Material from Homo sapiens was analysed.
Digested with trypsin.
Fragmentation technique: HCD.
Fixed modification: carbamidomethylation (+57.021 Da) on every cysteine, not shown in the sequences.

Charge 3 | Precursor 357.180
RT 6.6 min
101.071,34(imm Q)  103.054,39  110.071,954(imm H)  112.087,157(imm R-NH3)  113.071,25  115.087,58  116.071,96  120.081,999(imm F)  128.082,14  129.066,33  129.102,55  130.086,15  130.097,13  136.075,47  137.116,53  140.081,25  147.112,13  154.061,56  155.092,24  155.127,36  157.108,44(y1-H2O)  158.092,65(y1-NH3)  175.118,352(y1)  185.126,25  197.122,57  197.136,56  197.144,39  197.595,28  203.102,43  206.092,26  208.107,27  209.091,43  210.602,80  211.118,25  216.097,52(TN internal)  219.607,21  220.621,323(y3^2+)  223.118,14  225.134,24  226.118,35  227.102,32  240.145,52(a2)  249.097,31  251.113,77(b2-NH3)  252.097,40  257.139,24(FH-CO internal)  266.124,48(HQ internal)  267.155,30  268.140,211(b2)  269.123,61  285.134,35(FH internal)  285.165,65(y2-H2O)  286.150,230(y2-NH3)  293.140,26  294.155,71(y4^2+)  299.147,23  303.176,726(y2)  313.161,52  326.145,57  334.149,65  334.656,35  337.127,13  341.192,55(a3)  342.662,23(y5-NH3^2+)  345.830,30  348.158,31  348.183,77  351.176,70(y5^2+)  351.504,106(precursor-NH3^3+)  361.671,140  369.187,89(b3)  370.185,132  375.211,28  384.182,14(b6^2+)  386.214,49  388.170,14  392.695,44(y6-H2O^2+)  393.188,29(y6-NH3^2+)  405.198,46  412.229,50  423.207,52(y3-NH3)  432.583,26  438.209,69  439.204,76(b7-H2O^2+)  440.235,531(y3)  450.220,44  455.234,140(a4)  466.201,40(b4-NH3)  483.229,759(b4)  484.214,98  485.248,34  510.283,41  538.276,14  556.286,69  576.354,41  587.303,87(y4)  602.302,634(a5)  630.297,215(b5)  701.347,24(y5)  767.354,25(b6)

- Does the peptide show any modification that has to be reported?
  Yes, namely cyclisation to pyroglutamate on the N-terminus.

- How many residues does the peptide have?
  Number of residues: 8.

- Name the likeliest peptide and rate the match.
  [Gln->pyro-Glu]-QRTNFHQR
Certainty: confident

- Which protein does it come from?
  Vacuolar protein sorting-associated protein 26A (VPS26A, O75436), residues 305 to 312.

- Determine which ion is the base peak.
  The ion observed at m/z 120.081 is imm F. It represents the immonium ion of phenylalanine.

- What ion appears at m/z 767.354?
  m/z 767.354 is assigned as b6, that is, the first 6 residues (QRTNFH), charge 1+.

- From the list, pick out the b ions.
  b2, b3, b4, b5 and b6.